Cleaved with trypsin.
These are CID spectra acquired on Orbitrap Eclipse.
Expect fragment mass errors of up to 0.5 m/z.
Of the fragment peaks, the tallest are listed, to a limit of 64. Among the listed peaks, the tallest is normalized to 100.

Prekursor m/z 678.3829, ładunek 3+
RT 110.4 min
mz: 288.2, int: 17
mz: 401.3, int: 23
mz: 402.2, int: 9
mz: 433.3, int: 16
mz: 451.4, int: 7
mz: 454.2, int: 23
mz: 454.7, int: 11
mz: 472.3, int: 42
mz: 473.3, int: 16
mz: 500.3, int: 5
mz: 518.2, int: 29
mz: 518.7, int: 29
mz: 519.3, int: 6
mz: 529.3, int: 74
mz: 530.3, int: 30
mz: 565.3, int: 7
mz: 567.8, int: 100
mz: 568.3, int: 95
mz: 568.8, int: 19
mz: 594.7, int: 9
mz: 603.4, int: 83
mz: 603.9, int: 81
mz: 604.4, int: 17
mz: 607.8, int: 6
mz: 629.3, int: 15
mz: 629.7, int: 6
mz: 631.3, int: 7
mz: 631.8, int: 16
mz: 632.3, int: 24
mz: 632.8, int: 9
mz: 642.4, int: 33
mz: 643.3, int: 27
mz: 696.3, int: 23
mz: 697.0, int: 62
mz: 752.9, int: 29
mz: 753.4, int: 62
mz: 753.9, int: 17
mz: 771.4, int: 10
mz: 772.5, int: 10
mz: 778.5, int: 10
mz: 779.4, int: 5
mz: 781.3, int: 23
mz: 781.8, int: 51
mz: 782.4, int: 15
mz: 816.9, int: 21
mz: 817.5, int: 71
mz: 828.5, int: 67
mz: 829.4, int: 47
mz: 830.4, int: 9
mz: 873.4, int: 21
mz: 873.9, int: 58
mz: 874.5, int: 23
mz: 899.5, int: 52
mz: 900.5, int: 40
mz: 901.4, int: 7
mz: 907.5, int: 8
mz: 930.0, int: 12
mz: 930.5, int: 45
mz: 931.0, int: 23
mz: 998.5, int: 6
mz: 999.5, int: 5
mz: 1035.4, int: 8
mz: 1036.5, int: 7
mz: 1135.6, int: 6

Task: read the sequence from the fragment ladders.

The 3+ precursor ion, m/z 678.3829, has neutral mass 2032.127 Da.

y series from the C-terminal end, starting value H2O + H+ (19.018):
y2 288.2: +269.2 = perhaps L/I + R (order unknown)
y3 401.3: +113.1 = L/I
y4 472.3: +71.0 = A
y5 529.3: +57.0 = G
y6 642.4: +113.1 = L/I
y7 771.4: +129.0 = E
y8 828.5: +57.1 = G
y9 899.5: +71.0 = A
y10 998.5: +99.0 = V
MH+ minus the last y ion: 1034.6 = a gap that this step does not resolve

The b-ion series, read from the N-terminus, with a start of 1.007 (one proton):
b? 433.3: +432.3 = perhaps Q, or A + G, after taking off the terminal +304.21 (order unknown)
b? 631.3: +198.0 = perhaps P + T, or V + V (order unknown)
b? 778.5: +147.2 = F
b? 907.5: +129.0 = E
b? 1035.4: +127.9 = Q

From these steps alone: [432.3][198.0]FEQVAGELGAL[269.2]. I and L are not distinguished.

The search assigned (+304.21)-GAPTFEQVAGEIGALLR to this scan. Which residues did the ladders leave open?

432.3 Da is (+304.21)-GA, whose residues add up to 432.266.
198.0 Da is PT, whose residues add up to 198.100.
269.2 Da is LR, whose residues add up to 269.185.
The whole peptide comes to 2032.128 Da, against 2032.127 measured.

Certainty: very strong, 99%
Peak labels: 288.2 y2 | 401.3 y3 | 402.2 y3 iso1 | 433.3 b2 | 454.2 y4-H2O or b6^2 | 472.3 y4 | 473.3 y4 iso1 | 500.3 y10^2 | 529.3 y5 | 567.8 b8^2 | 603.4 b9^2 | 631.3 b4 | 632.3 b10^2 | 642.4 y6 | 696.3 b11^2 | 752.9 b12^2 or y14^2 | 771.4 y7 | 772.5 b13-H2O^2 | 778.5 b5 | 779.4 b5 iso1 | 781.8 b13^2 | 816.9 b14^2 | 828.5 y8 | 873.9 b15^2 | 899.5 y9 | 907.5 b6 | 930.5 b16^2 | 998.5 y10 | 1035.4 b7